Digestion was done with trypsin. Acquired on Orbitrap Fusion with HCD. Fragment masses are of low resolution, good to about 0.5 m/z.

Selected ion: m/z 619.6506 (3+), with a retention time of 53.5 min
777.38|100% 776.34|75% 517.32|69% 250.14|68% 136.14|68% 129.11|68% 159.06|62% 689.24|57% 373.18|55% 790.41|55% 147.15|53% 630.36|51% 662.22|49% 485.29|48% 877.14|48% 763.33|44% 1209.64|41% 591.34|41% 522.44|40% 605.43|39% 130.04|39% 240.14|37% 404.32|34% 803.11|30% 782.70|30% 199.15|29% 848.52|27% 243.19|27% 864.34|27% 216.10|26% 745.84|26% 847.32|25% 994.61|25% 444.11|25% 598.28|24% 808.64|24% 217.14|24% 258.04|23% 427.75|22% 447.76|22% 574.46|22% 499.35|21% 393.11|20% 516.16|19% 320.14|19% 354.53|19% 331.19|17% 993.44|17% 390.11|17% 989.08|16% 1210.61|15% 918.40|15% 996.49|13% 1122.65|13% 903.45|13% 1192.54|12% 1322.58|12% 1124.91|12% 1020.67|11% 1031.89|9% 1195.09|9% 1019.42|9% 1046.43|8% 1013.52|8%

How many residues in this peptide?
Residue count: 15.

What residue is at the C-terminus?
K (lysine).

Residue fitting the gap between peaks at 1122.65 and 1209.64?
That is a gap of 86.99, so it matches serine (S) (residue mass 87.03).

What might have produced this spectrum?
NYEQLSEESFILTRK
ID confidence: 0.99

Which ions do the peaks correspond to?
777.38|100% [y6] 776.34|75% [unassigned] 517.32|69% [y4] 250.14|68% [a2] 136.14|68% [imm. Y] 129.11|68% [y1-18] 159.06|62% [unassigned] 689.24|57% [unassigned] 373.18|55% [unassigned] 790.41|55% [y13^2+] 147.15|53% [y1] 630.36|51% [y5] 662.22|49% [y11^2+] 485.29|48% [unassigned] 877.14|48% [unassigned] 763.33|44% [unassigned] 1209.64|41% [y10] 591.34|41% [unassigned] 522.44|40% [unassigned] 605.43|39% [y10^2+] 130.04|39% [unassigned] 240.14|37% [unassigned] 404.32|34% [y3] 803.11|30% [unassigned] 782.70|30% [unassigned] 199.15|29% [unassigned] 848.52|27% [unassigned] 243.19|27% [unassigned] 864.34|27% [b7] 216.10|26% [unassigned] 745.84|26% [unassigned] 847.32|25% [unassigned] 994.61|25% [unassigned] 444.11|25% [unassigned] 598.28|24% [unassigned] 808.64|24% [unassigned] 217.14|24% [unassigned] 258.04|23% [unassigned] 427.75|22% [unassigned] 447.76|22% [unassigned] 574.46|22% [unassigned] 499.35|21% [y4-18] 393.11|20% [unassigned] 516.16|19% [unassigned] 320.14|19% [unassigned] 354.53|19% [unassigned] 331.19|17% [unassigned] 993.44|17% [b8 or y8] 390.11|17% [b3-17] 989.08|16% [unassigned] 1210.61|15% [y10 M+1] 918.40|15% [unassigned] 996.49|13% [unassigned] 1122.65|13% [y9] 903.45|13% [unassigned] 1192.54|12% [unassigned] 1322.58|12% [y11 or b11-18] 1124.91|12% [unassigned] 1020.67|11% [unassigned] 1031.89|9% [unassigned] 1195.09|9% [unassigned] 1019.42|9% [unassigned] 1046.43|8% [unassigned] 1013.52|8% [unassigned]

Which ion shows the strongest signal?
The identity of the m/z 777.38 peak is y6: the last 6 residues (FILTRK), charge 1+.